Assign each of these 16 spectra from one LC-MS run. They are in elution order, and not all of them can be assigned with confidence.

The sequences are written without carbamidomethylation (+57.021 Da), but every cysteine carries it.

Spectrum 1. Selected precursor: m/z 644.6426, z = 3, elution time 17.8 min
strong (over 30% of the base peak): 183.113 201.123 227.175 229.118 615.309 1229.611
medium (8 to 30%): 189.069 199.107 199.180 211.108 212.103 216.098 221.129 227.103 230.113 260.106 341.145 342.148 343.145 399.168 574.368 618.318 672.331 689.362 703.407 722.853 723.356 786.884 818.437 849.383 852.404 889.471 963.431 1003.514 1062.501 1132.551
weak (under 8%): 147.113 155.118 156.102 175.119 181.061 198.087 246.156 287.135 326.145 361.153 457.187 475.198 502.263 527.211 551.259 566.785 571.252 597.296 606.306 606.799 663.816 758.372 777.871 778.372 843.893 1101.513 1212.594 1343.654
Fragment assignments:
147.113,y1+ +K
574.368,y5+
703.407,y6+ +E
818.437,y7+ +D
889.471,y8+ +A
1003.514,y9+ +N
502.263,y9++
1132.551,y10+ +E
566.785,y10++
1229.611,y11+ +P
615.309,y11++
1343.654,y12+ +N
672.331,y12++
722.853,y13++ +T
758.372,y14++ +A
786.884,y15++ +G
852.404,y16++ +M
229.118,b2+ +EV
1212.594,y11-NH3+
606.306,y11-H2O++
606.799,y11-NH3++
663.816,y12-NH3++
778.372,y15-NH3++
843.893,y16-NH3++
211.108,b2-H2O+
342.148,b3-H2O+
399.168,b4-H2O+
571.252,b6-H2O+
201.123,a2+
189.069,int(MG)
198.087,int(TN-H2O)
199.107,int(PE-CO)
212.103,int(NP)
216.098,int(TN)
227.103,int(PE)
230.113,int(GAT)
260.106,int(MGA)
287.135,int(ATN)
341.145,int(NPE)
361.153,int(MGAT)
527.211,int(PENAD)
723.356,y13++ M+1
Proposed sequence: EVMGATNPENADEGTIRK
Estimated probability: 0.99
Likely interfering peptide: ILVNCAGTGNAAK (2+, m/z 644.84): b2+ 227.175, y7+ 618.318, y8+ 689.362, y9+ 849.383, y10+ 963.431, y11+ 1062.501

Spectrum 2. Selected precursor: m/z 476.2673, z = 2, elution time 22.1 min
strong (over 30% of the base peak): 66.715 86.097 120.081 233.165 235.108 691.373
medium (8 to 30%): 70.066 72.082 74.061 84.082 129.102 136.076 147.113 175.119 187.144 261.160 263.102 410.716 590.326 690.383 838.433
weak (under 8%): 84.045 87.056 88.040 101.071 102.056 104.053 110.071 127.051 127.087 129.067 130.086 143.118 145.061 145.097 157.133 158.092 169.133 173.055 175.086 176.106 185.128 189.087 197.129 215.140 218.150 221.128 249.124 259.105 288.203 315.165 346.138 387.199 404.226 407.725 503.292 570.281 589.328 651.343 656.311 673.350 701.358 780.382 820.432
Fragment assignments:
175.119,y1+ +R
404.226,y3+ +QT
503.292,y4+ +V
590.326,y5+ +S
691.373,y6+ +T
838.433,y7+ +F
261.160,b2+ +LF
158.092,y1-NH3+
387.199,y3-NH3+
820.432,y7-H2O+
410.716,y7-H2O++
233.165,a2+
189.087,int(TS)
221.128,int(FT-CO)
249.124,int(FT)
315.165,int(SVQ)
72.082,immonium V
74.061,immonium T
84.045,immonium Q-NH3
86.097,immonium L/I
101.071,immonium Q
120.081,immonium F
Proposed sequence: LFTSVQTR
Estimated probability: 0.99

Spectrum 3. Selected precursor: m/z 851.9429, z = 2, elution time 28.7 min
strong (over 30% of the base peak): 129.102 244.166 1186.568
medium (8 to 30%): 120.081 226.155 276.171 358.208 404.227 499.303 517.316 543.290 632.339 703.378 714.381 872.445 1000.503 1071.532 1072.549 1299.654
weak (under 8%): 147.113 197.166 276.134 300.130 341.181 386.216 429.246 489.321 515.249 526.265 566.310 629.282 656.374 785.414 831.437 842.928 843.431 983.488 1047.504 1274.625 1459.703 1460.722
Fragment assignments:
147.113,y1+ +K
244.166,y2+ +P
358.208,y3+ +N
429.246,y4+ +A
543.290,y5+ +N
656.374,y6+ +I
785.414,y7+ +E
872.445,y8+ +S
1000.503,y9+ +Q
1071.532,y10+ +A
1186.568,y11+ +D
1299.654,y12+ +L
714.381,y13++ +K
276.134,b3+ +AGF
404.227,b4+ +K
517.316,b5+ +L
632.339,b6+ +D
703.378,b7+ +A
831.437,b8+ +Q
1047.504,b10+ +SE
1274.625,b12+ +IN
1459.703,b14+ +AN
129.102,y1-H2O+
226.155,y2-H2O+
341.181,y3-NH3+
526.265,y5-NH3+
983.488,y9-NH3+
386.216,b4-H2O+
499.303,b5-H2O+
515.249,b10-H2O++
489.321,a5+
842.928,precursor-H2O++
843.431,precursor-NH3++
276.171,int(FK)
300.130,int(NAN)
120.081,immonium F
Proposed sequence: AGFKLDAQSEINANPK
Estimated probability: 0.99

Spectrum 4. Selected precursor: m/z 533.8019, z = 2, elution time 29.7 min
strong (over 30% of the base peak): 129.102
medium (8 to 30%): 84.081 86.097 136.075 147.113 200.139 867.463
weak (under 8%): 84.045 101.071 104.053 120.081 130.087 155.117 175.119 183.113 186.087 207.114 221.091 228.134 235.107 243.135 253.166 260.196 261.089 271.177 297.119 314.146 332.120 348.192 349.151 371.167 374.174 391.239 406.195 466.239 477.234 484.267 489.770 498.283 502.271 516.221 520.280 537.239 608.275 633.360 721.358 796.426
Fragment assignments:
147.113,y1+ +K
260.196,y2+ +L
391.239,y3+ +M
520.280,y4+ +E
633.360,y5+ +L
796.426,y6+ +Y
867.463,y7+ +A
498.283,y8++ +K
200.139,b2+ +AK
271.177,b3+ +A
129.102,y1-H2O+
130.087,y1-NH3+
502.271,y4-H2O+
489.770,y8-NH3++
183.113,b2-NH3+
253.166,b3-H2O+
348.192,int(AYL)
374.174,int(LEM)
406.195,int(YLE)
477.234,int(AYLE)
537.239,int(YLEM)
84.045,immonium E-H2O
84.081,immonium K-NH3
86.097,immonium L/I
104.053,immonium M
136.075,immonium Y
Proposed sequence: AKAYLEMLK
Estimated probability: 0.99

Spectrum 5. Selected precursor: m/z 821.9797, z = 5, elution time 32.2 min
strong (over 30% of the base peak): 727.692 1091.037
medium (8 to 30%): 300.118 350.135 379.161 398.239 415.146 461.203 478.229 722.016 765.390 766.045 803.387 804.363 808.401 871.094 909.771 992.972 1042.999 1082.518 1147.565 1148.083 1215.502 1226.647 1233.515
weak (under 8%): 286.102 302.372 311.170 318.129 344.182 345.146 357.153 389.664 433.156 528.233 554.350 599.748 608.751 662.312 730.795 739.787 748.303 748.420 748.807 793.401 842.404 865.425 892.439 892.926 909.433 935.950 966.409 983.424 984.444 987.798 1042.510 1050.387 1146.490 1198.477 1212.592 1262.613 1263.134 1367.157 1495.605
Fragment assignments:
398.239,y4+
554.350,y5+ +R
748.420,y7+ +GH
892.439,y16++
935.950,y17++ +S
992.972,y18++ +N
662.312,y18+++
1042.510,y19++ +V
1091.037,y20++ +P
727.692,y20+++
1147.565,y21++ +L
765.390,y21+++
808.401,y22+++ +E
1262.613,y23++ +T
871.094,y24+++ +S
909.433,y25+++ +D
983.424,b9+
1146.490,b10+ +Y
1233.515,b11+ +S
1495.605,b13+ +FD
748.303,b13++
984.444,y18-NH3++
1082.518,y20-NH3++
357.153,b3-H2O+
1215.502,b11-H2O+
300.118,int(STE-H2O)
311.170,int(PVN)
318.129,int(STE)
344.182,int(TEL)
350.135,int(SFD)
433.156,int(DSTE)
748.807,b13++ M+1
909.771,y25+++ M+1
Proposed sequence: WSTAPHDTSYSFDSTELPVNSNKQYAEGNMGHRPGPK
Estimated probability: 0.90

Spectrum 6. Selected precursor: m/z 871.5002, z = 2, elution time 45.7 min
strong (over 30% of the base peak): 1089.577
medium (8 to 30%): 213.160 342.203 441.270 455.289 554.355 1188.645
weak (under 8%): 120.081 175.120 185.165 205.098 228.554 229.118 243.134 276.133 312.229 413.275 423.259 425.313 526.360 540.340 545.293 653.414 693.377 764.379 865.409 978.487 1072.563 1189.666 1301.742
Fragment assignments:
175.120,y1+ +R
693.377,y6+
1089.577,y10+
545.293,y10++
1188.645,y11+ +V
1301.742,y12+ +L
213.160,b2+ +VL
312.229,b3+ +V
441.270,b4+ +E
554.355,b5+ +L
653.414,b6+ +V
1072.563,y10-NH3+
423.259,b4-H2O+
185.165,a2+
413.275,a4+
526.360,a5+
229.118,int(VE)
243.134,int(EL)
342.203,int(LVE)
455.289,int(LVEL)
Proposed sequence: VLVELVPEVAPNHVAR
Estimated probability: 0.90

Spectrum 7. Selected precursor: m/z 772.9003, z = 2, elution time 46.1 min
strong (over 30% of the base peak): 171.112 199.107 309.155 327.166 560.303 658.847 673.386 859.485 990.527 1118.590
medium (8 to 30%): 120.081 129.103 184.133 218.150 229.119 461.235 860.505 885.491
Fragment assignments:
218.150,y2+ +AK
461.235,y5+ +AGD
560.303,y6+ +V
673.386,y7+ +I
859.485,y9+ +SV
990.527,y10+ +M
1118.590,y11+ +Q
658.847,y13++ +PT
229.119,b2+ +LD
129.103,y1-H2O+
171.112,int(VA)
199.107,int(PT)
309.155,int(PTQ-H2O)
327.166,int(PTQ)
Proposed sequence: LDPTQMSVIVAGDAK
Estimated probability: 0.99

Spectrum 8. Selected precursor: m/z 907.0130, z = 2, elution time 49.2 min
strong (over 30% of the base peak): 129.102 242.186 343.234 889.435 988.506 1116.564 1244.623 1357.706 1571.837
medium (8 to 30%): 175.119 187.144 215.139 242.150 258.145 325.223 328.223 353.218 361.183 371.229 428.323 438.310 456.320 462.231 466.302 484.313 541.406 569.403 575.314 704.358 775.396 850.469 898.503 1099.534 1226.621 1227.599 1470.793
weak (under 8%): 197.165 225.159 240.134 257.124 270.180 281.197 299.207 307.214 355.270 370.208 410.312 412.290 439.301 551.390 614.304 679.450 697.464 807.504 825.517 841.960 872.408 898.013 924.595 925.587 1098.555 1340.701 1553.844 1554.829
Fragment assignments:
175.119,y1+ +R
361.183,y3+ +GE
462.231,y4+ +T
575.314,y5+ +L
704.358,y6+ +E
775.396,y7+ +A
889.435,y8+ +N
988.506,y9+ +V
1116.564,y10+ +Q
1244.623,y11+ +Q
1357.706,y12+ +I
1470.793,y13+ +I
1571.837,y14+ +T
850.469,y15++ +K
242.186,b2+ +LK
343.234,b3+ +T
456.320,b4+ +I
569.403,b5+ +I
697.464,b6+ +Q
825.517,b7+ +Q
924.595,b8+ +V
872.408,y8-NH3+
1098.555,y10-H2O+
1099.534,y10-NH3+
1226.621,y11-H2O+
1227.599,y11-NH3+
614.304,y11-NH3++
841.960,y15-NH3++
225.159,b2-NH3+
325.223,b3-H2O+
438.310,b4-H2O+
551.390,b5-H2O+
679.450,b6-H2O+
807.504,b7-H2O+
428.323,a4+
541.406,a5+
898.013,precursor-H2O++
898.503,precursor-NH3++
187.144,int(TI-CO)
215.139,int(TI)
242.150,int(IQ)
257.124,int(QQ)
328.223,int(TII)
370.208,int(IQQ)
Proposed sequence: LKTIIQQVNAELTGER
Estimated probability: 0.99

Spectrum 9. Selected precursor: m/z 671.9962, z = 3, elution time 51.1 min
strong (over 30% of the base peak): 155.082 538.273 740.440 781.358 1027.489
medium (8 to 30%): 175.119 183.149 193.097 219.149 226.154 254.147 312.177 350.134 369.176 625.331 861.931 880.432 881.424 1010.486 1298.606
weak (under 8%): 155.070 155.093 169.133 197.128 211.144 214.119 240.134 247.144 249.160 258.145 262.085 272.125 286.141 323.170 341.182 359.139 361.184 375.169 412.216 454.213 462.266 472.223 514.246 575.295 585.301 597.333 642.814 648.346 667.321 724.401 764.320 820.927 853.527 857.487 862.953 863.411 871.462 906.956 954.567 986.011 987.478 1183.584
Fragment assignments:
175.119,y1+ +R
312.177,y2+ +H
538.273,y4+ +PE
667.321,y5+ +E
781.358,y6+ +N
880.432,y7+ +V
1027.489,y8+ +F
514.246,y8++
1183.584,y10+ +GV
1298.606,y11+ +D
155.082,b2+ +GP
254.147,b3+ +V
369.176,b4+ +D
987.478,b10+
226.154,a3+
341.182,a4+
169.133,int(PV-CO)
197.128,int(PV)
214.119,int(VN)
219.149,int(VF-CO)
247.144,int(VF)
272.125,int(DGV)
286.141,int(VDA)
350.134,int(DAY)
361.184,int(FVN)
Proposed sequence: GPVDAYLDGVFVNEPEHR
Estimated probability: 0.99

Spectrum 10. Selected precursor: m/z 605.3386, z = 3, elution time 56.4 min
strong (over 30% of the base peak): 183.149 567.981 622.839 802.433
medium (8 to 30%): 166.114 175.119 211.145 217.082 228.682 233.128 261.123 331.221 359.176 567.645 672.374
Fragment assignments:
175.119,y1+ +R
331.221,y2+ +R
166.114,y2++
622.839,y11++
672.374,y12++ +V
802.433,y14++ +PY
567.645,y15+++ +P
211.145,b2+ +LP
183.149,a2+
233.128,int(PY-CO)
261.123,int(PY)
567.981,y15+++ M+1
Proposed sequence: LPPYVPGAFIAIEDRR
Estimated probability: 0.90

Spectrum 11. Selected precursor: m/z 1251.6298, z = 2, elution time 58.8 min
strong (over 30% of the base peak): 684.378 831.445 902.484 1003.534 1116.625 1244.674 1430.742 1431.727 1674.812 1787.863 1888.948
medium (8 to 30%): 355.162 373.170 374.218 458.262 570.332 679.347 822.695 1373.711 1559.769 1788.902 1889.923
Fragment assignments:
374.218,y3+ +QAR
570.332,y5+ +PV
684.378,y7+ +GG
831.445,y8+ +F
902.484,y9+ +A
1003.534,y10+ +T
1116.625,y11+ +I
1244.674,y13+ +GA
1373.711,y14+ +E
1430.742,y15+ +G
1559.769,y16+ +E
1674.812,y17+ +D
1787.863,y18+ +I
1888.948,y19+ +T
373.170,b4+
355.162,b4-H2O+
Proposed sequence: SIDGLQTIDEGEGAITAFGGPVQAR
Estimated probability: 0.99

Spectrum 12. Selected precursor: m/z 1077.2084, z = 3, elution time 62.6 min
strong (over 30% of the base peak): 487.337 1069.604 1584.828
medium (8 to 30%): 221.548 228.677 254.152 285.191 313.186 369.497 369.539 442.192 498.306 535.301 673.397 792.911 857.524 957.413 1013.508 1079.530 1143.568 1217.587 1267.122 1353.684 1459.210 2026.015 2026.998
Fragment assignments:
487.337,y4+
673.397,y6+ +AD
857.524,y8+ +AL
1069.604,y10+ +PD
535.301,y10++
1584.828,y15+
792.911,y15++
2026.015,y19+
1013.508,y19++
1143.568,y21++ +EM
1459.210,y28++
313.186,b4+
285.191,a4+
442.192,int(PNTE)
Proposed sequence: GAALGGVTAVFEMPNTEPTTTDPDALADKLAR
Estimated probability: 0.90

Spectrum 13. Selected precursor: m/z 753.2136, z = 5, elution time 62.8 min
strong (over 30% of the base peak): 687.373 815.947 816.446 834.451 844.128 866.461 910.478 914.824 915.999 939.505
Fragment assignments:
687.373,y13++
815.947,y16++ +SGL
866.461,y17++ +T
915.999,y18++ +V
834.451,b8+
816.446,b8-H2O+
Proposed sequence: GPEPRPVTLGQTVGDKWLVTSGLNAGDKVIVEGLMK
Estimated probability: 0.60

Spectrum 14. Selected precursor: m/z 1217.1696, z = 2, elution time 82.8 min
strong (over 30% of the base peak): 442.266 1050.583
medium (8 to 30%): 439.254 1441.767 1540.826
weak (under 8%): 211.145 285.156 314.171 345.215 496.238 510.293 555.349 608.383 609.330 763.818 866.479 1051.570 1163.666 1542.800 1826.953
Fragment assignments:
345.215,y3+ +PTK
442.266,y4+ +P
555.349,y5+ +I
1050.583,y10+
1163.666,y11+ +L
1441.767,y13+ +DY
1540.826,y14+ +V
285.156,b3+ +GVQ
608.383,b6+ +PLL
211.145,int(PL)
314.171,int(VVD)
439.254,int(PLLD)
496.238,int(PSPVD)
510.293,int(PLLDA)
Proposed sequence: GVQPLLDAVVDYLPSPVDIPPTK
Estimated probability: 0.90

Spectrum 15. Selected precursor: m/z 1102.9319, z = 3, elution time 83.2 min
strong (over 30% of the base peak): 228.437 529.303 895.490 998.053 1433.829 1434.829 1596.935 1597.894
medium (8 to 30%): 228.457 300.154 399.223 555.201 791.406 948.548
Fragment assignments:
529.303,y5+
895.490,y9+
1433.829,y14+
998.053,y19++
300.154,int(ADL)
399.223,int(LEGV)
1434.829,y14+ M+1
Proposed sequence: ALTDADLEGVEVVVAEVYPSLLKPTPAPGEVK
Estimated probability: 0.60

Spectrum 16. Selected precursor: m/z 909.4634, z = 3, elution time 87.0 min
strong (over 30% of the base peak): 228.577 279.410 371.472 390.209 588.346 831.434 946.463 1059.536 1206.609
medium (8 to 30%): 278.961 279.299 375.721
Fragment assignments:
390.209,y3+ +SQR
588.346,y5+ +VV
831.434,y8+ +GGE
946.463,y9+ +D
1059.536,y10+ +L
1206.609,y11+ +F
Proposed sequence: NNPGGLLDQAVGVADVFLDGGEVVSQR
Estimated probability: 0.60

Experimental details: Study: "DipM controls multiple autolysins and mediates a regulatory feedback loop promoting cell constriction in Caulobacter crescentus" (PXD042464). The specimen is from Caulobacter vibrioides. The sample: strain: NA1000 derivative; material: cells; extract: anti-FLAG co-immunoprecipitation after formaldehyde crosslinking. enzyme=trypsin. Instrument: Q Exactive Plus, HCD.